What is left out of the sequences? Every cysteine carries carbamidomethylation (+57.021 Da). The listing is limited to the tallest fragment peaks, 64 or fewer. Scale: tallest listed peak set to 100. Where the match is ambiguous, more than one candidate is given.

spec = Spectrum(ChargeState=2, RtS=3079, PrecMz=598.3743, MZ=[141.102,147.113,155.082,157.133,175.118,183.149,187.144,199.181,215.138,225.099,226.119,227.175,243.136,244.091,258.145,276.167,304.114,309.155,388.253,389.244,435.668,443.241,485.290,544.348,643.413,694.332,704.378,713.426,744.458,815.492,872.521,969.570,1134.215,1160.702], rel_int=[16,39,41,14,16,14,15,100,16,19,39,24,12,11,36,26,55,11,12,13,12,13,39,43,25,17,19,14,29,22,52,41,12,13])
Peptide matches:
  LIPGATVGVLQK (confidence 0.99)
Theoretical neutral mass: 1194.7336 Da
Precursor error: +0.4 ppm
Intensity explained: 62%
Bonds covered: 8 of 11
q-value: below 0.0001
Precursor neutral mass: 1194.734 Da
Matched peaks: y1 at 147.113, int PG at 155.082, a2 at 199.181, int PGA at 226.119, b2 at 227.175, y2-NH3 at 258.145, y3 at 388.253, y10^2+ at 485.290, y5 at 544.348, y6 at 643.413, y7 at 744.458, y8 at 815.492, y9 at 872.521, y10 at 969.570

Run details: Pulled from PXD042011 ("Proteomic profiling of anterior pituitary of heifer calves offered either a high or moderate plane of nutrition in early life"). The sample was obtained from Bos taurus. Conditions of this sample: material: anterior pituitary; time: 21 weeks of age. Digested with trypsin. The fragmentation method was HCD, and the measurements were made on Q Exactive HF.